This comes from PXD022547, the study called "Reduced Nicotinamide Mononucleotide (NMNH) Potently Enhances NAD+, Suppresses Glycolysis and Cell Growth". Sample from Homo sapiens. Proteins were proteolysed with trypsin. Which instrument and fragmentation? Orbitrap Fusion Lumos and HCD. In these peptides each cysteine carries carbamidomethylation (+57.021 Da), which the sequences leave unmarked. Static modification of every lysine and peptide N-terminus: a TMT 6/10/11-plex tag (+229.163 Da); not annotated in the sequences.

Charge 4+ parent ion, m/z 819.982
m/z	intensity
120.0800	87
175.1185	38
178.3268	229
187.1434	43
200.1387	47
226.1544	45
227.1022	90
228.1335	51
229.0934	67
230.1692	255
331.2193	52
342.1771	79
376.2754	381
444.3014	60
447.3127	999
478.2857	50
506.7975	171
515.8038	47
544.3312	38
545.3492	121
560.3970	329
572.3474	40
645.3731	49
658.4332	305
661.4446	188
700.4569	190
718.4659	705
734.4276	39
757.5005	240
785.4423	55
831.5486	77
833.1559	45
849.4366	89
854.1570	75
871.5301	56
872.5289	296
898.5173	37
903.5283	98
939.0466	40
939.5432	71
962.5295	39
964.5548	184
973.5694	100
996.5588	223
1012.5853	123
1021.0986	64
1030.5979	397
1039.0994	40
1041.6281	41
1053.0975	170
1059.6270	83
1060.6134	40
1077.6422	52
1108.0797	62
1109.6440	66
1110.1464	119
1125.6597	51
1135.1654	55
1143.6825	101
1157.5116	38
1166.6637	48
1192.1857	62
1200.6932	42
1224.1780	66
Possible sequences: {"TLTIVDTGIGM[Oxidation]TKADLINNLGTIAK": "weak, 50%", "TLTLVDTGIGM[Oxidation]TKADLINNLGTIAK": "weak, 50%"}
Leucine and isoleucine cannot be told apart here.
Matched peaks (first sequence): y1 (376.2754); y2 (447.3127); y3 (560.3970); y4 (661.4446); y5 (718.4659); y6 (831.5486); y8 (1059.6270); y15^2 (1039.0994); b1 (331.2193); b2 (444.3014); b3 (545.3492); b4 (658.4332); b5 (757.5005); b6 (872.5289); b7 (973.5694); b8 (1030.5979); b9 (1143.6825); b10 (1200.6932); b13^2 (903.5283); b14^2 (939.0466); b15^2 (996.5588); b16^2 (1053.0975); b17^2 (1109.6440); b18^2 (1166.6637); y5-18 (700.4569); y8-18 (1041.6281); b8-18 (1012.5853); IN-28 internal (200.1387); IN internal (228.1335); NN internal (229.0934); INN internal (342.1771); KAD internal (544.3312); TKAD internal (645.3731); intact tag (230.1692); b14^2+i (939.5432); b17^2+i (1110.1464)